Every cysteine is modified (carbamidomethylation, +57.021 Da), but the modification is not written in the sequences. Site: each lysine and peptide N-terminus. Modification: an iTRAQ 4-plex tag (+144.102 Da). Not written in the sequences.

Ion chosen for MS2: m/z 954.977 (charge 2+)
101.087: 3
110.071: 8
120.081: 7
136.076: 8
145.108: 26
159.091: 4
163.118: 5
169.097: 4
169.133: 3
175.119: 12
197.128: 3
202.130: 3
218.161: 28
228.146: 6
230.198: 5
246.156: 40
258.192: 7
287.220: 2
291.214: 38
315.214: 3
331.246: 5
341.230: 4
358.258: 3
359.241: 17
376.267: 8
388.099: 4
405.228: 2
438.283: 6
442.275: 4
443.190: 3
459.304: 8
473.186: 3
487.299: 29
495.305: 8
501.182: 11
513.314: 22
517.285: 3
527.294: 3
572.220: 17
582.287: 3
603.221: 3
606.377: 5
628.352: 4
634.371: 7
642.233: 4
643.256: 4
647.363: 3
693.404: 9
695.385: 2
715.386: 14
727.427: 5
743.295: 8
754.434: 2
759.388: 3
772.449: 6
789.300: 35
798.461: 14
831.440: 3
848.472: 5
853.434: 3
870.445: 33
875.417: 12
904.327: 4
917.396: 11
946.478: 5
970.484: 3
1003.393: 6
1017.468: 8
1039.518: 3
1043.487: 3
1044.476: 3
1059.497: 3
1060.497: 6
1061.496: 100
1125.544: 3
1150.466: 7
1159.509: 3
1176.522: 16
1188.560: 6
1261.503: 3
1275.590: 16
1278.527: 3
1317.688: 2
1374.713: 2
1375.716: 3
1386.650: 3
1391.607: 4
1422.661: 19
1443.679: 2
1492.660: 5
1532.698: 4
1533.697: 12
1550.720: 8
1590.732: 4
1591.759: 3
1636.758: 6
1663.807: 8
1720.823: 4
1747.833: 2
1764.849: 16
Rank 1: TIQFVDWCPTGFK with a sodium ion in place of a proton (+21.982 Da); the site is not settled, probability 90%
Identified fragments:
mz,ion
120.081,imm. F
145.108,intact tag
159.091,imm. W
218.161,a1
246.156,b1
291.214,y1
331.246,a2
341.230,b2-H2O
359.241,b2
438.283,y2
459.304,a3
487.299,b3
495.305,y3
606.377,a4
634.371,b4
693.404,y5
853.434,y6
870.445,b6
1039.518,y7
1176.522,y8
1275.590,y9
1422.661,y10
1532.698,y11-H2O
1533.697,y11-NH3
1550.720,y11
1663.807,y12

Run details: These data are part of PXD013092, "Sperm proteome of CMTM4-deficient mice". The origin of the sample is Mus musculus. The enzyme used for digestion was trypsin. Instrument used: Q Exactive.